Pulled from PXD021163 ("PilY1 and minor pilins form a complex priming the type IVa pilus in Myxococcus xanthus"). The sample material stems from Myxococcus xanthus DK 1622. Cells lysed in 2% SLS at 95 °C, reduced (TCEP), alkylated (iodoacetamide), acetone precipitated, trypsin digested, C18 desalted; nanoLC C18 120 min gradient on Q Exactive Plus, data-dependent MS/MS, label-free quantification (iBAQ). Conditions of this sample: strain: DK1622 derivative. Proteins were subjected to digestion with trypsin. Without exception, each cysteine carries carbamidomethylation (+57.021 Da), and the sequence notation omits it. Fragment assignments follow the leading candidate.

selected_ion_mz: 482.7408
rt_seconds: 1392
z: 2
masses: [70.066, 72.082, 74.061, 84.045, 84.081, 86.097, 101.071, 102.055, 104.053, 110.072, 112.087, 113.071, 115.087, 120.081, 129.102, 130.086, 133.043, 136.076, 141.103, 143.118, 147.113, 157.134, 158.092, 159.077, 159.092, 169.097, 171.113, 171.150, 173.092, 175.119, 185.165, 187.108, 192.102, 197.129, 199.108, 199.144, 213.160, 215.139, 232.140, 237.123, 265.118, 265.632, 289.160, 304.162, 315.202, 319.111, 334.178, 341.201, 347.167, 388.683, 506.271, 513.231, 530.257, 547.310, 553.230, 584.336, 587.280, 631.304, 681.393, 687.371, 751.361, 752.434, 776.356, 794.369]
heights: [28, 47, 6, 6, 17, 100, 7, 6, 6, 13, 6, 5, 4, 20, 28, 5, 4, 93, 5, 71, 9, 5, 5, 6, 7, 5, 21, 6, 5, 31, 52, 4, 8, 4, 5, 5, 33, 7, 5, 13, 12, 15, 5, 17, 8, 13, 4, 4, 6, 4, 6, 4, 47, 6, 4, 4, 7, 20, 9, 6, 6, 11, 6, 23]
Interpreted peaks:
| m/z | ion |
|---|---|
| 175.12 | y1 |
| 304.16 | y2 |
| 530.26 | y4 |
| 265.63 | y4^2 |
| 631.30 | y5 |
| 794.37 | y6 |
| 171.11 | b2 |
| 334.18 | b3 |
| 158.09 | y1-17 |
| 513.23 | y4-17 |
| 776.36 | y6-18 |
| 388.68 | y6-18^2 |
| 143.12 | a2 |
| 199.11 | int TP |
| 237.12 | int YT-28 |
| 265.12 | int YT |
| 70.07 | immonium P |
| 74.06 | immonium T |
| 84.05 | immonium E-18 |
| 86.10 | immonium L/I |
| 102.06 | immonium E |
| 112.09 | immonium R-17 |
| 136.08 | immonium Y |
Likeliest peptide: GLYTPEER [99%]
Precursor error: +0.9 ppm | Bonds covered: 5 of 7 | Protein match: Lantibiotic modification protein (MXAN_2857, Q1D8F5) | Protein positions: 921-928 | Taxon: Myxococcus xanthus | Residues the ladder does not order: G1-L2, P5-E6